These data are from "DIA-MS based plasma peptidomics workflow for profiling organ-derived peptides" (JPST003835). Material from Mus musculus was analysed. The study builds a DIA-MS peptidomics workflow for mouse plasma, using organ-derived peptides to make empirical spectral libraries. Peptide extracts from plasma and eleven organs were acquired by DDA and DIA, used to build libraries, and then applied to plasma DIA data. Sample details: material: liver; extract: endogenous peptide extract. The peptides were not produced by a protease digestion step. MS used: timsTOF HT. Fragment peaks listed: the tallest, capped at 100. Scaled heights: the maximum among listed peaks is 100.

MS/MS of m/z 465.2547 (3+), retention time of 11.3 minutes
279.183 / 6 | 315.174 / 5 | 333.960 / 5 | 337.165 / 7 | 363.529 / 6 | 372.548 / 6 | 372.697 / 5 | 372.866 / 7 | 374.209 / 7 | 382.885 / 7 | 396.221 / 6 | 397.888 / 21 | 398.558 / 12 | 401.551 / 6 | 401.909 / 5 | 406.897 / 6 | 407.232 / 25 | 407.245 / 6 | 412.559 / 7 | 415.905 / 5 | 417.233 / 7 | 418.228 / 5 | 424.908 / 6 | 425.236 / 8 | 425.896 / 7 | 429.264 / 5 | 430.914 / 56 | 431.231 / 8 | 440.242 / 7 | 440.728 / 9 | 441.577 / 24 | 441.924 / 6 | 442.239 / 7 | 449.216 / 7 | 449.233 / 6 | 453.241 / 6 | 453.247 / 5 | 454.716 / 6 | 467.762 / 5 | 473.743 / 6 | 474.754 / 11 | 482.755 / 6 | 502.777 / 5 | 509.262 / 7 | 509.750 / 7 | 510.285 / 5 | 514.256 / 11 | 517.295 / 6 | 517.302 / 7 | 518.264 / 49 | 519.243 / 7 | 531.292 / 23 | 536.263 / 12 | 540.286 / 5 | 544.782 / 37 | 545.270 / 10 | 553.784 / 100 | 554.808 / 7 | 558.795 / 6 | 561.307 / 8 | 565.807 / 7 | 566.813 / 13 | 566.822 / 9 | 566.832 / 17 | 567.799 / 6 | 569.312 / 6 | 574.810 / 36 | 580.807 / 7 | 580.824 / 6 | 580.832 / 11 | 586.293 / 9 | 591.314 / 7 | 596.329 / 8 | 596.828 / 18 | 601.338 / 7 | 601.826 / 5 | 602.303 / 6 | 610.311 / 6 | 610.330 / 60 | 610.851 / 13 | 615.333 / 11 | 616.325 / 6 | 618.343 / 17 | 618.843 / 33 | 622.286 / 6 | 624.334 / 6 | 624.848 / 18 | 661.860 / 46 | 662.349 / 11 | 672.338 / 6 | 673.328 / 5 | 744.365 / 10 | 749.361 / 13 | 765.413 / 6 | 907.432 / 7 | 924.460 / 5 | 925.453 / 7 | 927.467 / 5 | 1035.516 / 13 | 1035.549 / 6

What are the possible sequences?
ASKARDDYKALVG
How sure: 99%

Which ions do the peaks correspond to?
y7 at 765.413, y8++ +D at 440.728, y11++ +KAR at 618.343, y12++ +S at 661.860, y12+++ at 441.577, b6++ at 315.174, b7 +D at 744.365, b8 +Y at 907.432, b9 +K at 1035.516, b9++ at 518.264, b10++ +A at 553.784, b11++ +L at 610.330, y7-H2O++ at 374.209, b9-H2O++ at 509.262, b9-NH3++ at 509.750, b10-H2O++ at 544.782, b10-NH3++ at 545.270